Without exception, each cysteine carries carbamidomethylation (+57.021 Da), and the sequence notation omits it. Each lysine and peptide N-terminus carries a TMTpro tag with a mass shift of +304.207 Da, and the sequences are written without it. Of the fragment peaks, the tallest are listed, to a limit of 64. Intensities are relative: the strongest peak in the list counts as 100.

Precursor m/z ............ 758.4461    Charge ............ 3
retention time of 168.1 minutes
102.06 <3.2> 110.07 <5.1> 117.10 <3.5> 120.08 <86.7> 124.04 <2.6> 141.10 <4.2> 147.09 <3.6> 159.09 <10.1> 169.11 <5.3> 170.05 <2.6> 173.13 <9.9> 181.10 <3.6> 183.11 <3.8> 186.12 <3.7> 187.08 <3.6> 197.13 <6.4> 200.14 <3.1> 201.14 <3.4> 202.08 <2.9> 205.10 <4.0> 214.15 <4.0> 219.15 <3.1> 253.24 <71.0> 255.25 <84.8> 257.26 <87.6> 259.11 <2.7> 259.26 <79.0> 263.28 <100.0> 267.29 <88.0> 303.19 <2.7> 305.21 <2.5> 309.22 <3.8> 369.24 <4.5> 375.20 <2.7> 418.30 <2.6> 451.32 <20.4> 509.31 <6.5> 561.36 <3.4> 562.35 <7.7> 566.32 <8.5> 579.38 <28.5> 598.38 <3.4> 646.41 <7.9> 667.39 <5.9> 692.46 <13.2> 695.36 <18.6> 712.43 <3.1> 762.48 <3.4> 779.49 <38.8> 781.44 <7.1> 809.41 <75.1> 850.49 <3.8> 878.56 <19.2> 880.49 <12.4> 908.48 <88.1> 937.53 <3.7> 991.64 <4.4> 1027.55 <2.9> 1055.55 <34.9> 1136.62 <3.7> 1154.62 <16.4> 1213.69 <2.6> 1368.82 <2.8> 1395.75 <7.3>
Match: GFGENVFVQLVSLQK, 99%
Modified residues: only the fixed ones | Elemental formula: C93[13C]14H171N21[15N]4O28 | Monoisotopic mass: 2272.3076 Da | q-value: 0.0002 | Order not fixed by the main ion series: G1-F2
Peak annotations:
102.06 <3.2>[imm E] 110.07 <5.1>[?] 117.10 <3.5>[?] 120.08 <86.7>[imm F] 124.04 <2.6>[?] 141.10 <4.2>[?] 147.09 <3.6>[?] 159.09 <10.1>[?] 169.11 <5.3>[?] 170.05 <2.6>[?] 173.13 <9.9>[?] 181.10 <3.6>[?] 183.11 <3.8>[?] 186.12 <3.7>[?] 187.08 <3.6>[?] 197.13 <6.4>[?] 200.14 <3.1>[?] 201.14 <3.4>[?] 202.08 <2.9>[?] 205.10 <4.0>[?] 214.15 <4.0>[?] 219.15 <3.1>[?] 253.24 <71.0>[?] 255.25 <84.8>[?] 257.26 <87.6>[?] 259.11 <2.7>[?] 259.26 <79.0>[?] 263.28 <100.0>[?] 267.29 <88.0>[?] 303.19 <2.7>[?] 305.21 <2.5>[tag ion] 309.22 <3.8>[?] 369.24 <4.5>[?] 375.20 <2.7>[internal-FVQ] 418.30 <2.6>[?] 451.32 <20.4>[y1] 509.31 <6.5>[b2] 561.36 <3.4>[?] 562.35 <7.7>[y2-NH3] 566.32 <8.5>[b3] 579.38 <28.5>[y2] 598.38 <3.4>[?] 646.41 <7.9>[?] 667.39 <5.9>[?] 692.46 <13.2>[y3] 695.36 <18.6>[b4] 712.43 <3.1>[?] 762.48 <3.4>[y4-NH3] 779.49 <38.8>[y4] 781.44 <7.1>[?] 809.41 <75.1>[b5] 850.49 <3.8>[?] 878.56 <19.2>[y5] 880.49 <12.4>[a6] 908.48 <88.1>[b6] 937.53 <3.7>[?] 991.64 <4.4>[y6] 1027.55 <2.9>[a7] 1055.55 <34.9>[b7] 1136.62 <3.7>[b8-H2O] 1154.62 <16.4>[b8] 1213.69 <2.6>[?] 1368.82 <2.8>[?] 1395.75 <7.3>[b10]

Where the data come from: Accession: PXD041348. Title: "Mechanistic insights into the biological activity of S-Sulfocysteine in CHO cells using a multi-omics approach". The sample derives from Cricetulus griseus. Proteolysis: trypsin. Instrument | timsTOF Pro.